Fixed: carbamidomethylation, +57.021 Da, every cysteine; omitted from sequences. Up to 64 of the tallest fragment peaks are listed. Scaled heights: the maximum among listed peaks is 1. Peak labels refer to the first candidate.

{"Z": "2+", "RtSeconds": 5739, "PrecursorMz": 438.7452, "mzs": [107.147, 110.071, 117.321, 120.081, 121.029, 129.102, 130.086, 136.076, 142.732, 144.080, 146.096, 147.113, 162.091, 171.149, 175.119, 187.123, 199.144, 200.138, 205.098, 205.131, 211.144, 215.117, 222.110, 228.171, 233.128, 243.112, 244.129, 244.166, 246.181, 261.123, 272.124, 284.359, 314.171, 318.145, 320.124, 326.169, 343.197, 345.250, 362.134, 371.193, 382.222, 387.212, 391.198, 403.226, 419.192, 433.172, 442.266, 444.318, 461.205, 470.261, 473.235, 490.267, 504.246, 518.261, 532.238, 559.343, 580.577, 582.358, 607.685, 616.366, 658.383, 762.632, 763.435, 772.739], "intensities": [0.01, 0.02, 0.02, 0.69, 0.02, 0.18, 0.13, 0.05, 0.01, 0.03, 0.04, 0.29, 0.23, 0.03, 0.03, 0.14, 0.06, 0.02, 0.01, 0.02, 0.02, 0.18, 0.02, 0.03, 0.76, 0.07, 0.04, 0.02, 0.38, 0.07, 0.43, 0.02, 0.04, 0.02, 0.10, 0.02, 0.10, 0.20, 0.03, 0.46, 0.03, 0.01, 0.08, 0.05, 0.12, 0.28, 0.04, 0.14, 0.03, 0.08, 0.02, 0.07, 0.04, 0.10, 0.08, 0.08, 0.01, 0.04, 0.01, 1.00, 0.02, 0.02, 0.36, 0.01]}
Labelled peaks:
* 147.113 = y1 +K
* 246.181 = y2 +V
* 345.250 = y3 +V
* 444.318 = y4 +V
* 559.343 = y5 +D
* 616.366 = y6 +G
* 763.435 = y7 +F
* 382.222 = y7 2+
* 261.123 = b2 +(ac)-AF
* 318.145 = b3 +G
* 433.172 = b4 +D
* 532.238 = b5 +V
* 129.102 = y1-H2O
* 130.086 = y1-NH3
* 228.171 = y2-H2O
* 243.112 = b2-H2O
* 233.128 = a2
* 504.246 = a5
* 171.149 = internal VV-CO
* 199.144 = internal VV
* 205.098 = internal FG
* 272.124 = internal GDV
* 314.171 = internal DVV
* 320.124 = internal FGD
* 371.193 = internal GDVV
* 419.192 = internal FGDV
* 120.081 = immonium F
Top hit: (ac)-AFGDVVVK
Probability correct: 0.99
Formula: C41H65N9O12; Theoretical neutral mass: 875.4753 Da; Precursor error: +0.7 ppm; Share of listed intensity explained: 79%; Bond coverage: 7 of 7; Species: Homo sapiens; Measured neutral mass: 875.476 Da

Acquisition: The sample originates from Homo sapiens. The protease here was trypsin. Tandem mass spectra were obtained by HCD.